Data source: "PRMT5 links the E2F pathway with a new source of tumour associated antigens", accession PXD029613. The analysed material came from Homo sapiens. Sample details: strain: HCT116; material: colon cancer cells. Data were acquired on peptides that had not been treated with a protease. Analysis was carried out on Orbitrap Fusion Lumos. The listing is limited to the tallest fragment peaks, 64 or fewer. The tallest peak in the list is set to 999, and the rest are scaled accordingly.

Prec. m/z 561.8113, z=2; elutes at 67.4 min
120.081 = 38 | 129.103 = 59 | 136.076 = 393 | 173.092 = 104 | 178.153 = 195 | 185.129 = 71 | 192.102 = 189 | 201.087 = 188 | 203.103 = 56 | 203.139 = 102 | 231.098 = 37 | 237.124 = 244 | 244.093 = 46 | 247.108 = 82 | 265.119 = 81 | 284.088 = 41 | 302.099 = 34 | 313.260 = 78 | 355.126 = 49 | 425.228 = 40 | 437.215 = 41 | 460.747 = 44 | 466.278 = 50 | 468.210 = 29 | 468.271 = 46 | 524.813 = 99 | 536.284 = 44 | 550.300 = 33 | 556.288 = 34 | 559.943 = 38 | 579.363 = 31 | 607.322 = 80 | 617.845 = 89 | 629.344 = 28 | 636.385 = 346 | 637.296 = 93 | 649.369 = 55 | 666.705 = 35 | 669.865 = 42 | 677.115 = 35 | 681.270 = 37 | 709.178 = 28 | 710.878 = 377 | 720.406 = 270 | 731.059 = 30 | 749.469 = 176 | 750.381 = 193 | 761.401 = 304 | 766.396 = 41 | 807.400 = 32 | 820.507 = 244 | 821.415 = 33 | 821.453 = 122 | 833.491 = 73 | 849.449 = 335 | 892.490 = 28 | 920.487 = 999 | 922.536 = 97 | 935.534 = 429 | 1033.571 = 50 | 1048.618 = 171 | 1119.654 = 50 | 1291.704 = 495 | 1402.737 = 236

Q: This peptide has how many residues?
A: 11 residues in total.

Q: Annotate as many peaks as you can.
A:
- y2 +LA, 203.14
- y9, 922.54
- b2 +AE, 201.09
- b6, 637.30
- b7 +L, 750.38
- b8 +V, 849.45
- b8++, 425.23
- b9 +A, 920.49
- b9++, 460.75
- b10 +L, 1033.57
- y2-H2O, 185.13
- a2, 173.09
- a8, 821.45
- a9, 892.49
- int(IDAH), 437.22

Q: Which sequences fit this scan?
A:
  AEIDAHLVALA, very strong